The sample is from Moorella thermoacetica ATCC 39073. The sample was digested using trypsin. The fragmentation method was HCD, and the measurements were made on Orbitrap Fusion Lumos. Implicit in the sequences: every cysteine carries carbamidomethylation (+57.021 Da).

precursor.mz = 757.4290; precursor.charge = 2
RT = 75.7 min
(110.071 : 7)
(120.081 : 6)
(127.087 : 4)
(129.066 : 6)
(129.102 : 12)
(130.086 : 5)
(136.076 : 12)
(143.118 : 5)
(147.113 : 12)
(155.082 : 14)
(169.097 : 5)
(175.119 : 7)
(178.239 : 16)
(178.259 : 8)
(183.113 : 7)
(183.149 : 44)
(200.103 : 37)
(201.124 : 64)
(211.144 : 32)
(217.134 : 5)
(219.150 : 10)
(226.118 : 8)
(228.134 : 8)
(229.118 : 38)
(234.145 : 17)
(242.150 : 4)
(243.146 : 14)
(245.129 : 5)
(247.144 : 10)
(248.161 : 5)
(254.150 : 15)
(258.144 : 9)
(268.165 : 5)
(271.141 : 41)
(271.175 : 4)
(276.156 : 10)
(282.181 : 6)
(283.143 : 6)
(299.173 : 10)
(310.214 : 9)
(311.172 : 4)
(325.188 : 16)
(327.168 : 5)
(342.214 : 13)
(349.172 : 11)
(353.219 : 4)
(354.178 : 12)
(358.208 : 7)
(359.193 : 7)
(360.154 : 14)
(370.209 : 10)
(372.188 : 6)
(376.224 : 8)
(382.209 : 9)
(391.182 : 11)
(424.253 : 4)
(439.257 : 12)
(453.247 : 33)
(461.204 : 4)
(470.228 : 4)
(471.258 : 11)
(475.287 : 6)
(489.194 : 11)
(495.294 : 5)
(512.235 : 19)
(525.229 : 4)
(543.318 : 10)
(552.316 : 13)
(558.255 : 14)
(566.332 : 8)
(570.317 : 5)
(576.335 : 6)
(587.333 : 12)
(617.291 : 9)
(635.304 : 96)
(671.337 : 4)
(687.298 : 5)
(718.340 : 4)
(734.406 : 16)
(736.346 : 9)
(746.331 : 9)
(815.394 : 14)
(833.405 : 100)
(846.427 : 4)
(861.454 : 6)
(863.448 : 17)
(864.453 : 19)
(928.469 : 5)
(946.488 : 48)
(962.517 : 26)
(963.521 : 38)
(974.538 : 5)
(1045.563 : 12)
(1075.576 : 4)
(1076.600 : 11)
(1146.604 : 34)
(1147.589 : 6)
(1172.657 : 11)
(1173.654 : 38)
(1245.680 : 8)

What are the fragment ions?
{"a2": 201.124, "b2": 229.118, "y9": 962.517, "y8 iso1": 864.453, "y8": 863.448, "y7": 734.406, "y1-18": 129.102, "b4": 439.257, "y1": 147.113, "y11": 1172.657, "y3": 376.224, "y3-18": 358.208, "y3-17": 359.193, "y4": 475.287, "y5": 576.335, "y1-17": 130.086, "y2": 248.161, "y8-17": 846.427}

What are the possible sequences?
DILPIVEGTTVQTK
Assignment confidence: 0.99
Probably mixed in: GAAAVTVIPTPFDEK, charge 2, m/z 758.40; its peaks: b2 129.066, b3 200.103, b4 271.141, y2 276.156, b5 370.209, y3 391.182, b6 471.258, y5 635.304, y7 833.405, y8 946.488, y9 1045.563, y10 1146.604, y11 1245.680